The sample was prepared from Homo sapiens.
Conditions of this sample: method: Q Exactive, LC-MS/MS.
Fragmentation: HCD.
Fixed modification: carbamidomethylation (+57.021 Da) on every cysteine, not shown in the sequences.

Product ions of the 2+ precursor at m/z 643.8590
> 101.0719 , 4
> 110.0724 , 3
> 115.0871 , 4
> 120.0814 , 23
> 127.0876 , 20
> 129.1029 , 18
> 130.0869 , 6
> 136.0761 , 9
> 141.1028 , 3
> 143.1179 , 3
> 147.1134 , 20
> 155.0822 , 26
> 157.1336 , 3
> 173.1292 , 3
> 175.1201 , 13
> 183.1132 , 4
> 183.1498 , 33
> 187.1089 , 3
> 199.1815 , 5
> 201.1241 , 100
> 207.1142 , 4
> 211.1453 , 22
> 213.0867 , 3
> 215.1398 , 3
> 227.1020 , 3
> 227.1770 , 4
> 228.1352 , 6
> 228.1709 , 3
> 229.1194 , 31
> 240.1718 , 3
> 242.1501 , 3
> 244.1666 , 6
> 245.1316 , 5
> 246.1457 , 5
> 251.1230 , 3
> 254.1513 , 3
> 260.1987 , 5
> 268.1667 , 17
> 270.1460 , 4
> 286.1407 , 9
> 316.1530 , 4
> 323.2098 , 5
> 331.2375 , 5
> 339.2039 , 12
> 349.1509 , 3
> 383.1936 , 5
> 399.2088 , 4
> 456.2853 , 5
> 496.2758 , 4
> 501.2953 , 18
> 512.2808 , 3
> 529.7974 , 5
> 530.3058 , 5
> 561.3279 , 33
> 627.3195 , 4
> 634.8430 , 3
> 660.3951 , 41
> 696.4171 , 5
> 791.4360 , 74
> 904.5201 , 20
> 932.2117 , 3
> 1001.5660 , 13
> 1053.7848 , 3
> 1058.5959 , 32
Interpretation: DLGPLMVTEALK
Confidence in the match: 99%
Modifications: none
Chemical formula: C57H99N13O18S
Monoisotopic mass: 1285.6952 Da
Taxon: Homo sapiens
Precursor neutral mass: 1285.703 Da
Residues whose order the peaks leave open: D1-L2, T8-E9
What each peak is: internal GP-CO (127.0876) | y1-H2O (129.1029) | y1-NH3 (130.0869) | y1 (147.1134) | internal GP (155.0822) | internal PL-CO (183.1498) | a2 (201.1241) | internal PL (211.1453) | b2 (229.1194) | internal LM (245.1316) | y2 (260.1987) | internal LGP (268.1667) | b3 (286.1407) | y3 (331.2375) | b4 (383.1936) | internal GPLM (399.2088) | b5 (496.2758) | y9^2 (501.2953) | y10^2 (529.7974) | y5 (561.3279) | b6 (627.3195) | y6 (660.3951) | y7 (791.4360) | y8 (904.5201) | y9 (1001.5660) | y10 (1058.5959)